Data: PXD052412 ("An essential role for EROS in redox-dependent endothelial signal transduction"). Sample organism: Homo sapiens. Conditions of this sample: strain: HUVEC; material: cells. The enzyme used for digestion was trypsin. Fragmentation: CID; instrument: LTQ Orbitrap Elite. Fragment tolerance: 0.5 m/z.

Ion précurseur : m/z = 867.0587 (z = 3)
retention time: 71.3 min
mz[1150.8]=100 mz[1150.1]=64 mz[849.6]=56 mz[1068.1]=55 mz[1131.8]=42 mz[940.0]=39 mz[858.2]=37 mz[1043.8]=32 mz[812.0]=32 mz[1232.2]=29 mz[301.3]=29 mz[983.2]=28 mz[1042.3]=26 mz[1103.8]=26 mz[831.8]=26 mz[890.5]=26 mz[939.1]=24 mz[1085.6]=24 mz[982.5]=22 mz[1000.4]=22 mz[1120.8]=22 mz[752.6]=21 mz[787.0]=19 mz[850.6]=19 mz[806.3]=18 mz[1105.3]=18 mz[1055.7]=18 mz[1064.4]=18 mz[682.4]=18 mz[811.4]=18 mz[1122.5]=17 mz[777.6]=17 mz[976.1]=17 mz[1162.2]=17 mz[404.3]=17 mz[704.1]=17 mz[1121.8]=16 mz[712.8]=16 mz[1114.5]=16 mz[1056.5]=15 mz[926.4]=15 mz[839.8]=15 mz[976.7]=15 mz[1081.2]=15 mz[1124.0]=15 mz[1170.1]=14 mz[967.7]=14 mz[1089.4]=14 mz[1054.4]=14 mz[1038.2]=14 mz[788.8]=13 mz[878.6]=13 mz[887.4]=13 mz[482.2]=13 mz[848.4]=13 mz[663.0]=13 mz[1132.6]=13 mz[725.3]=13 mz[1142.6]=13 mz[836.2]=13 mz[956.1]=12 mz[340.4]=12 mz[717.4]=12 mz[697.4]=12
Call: not identified
Neutral mass: 2598.154 Da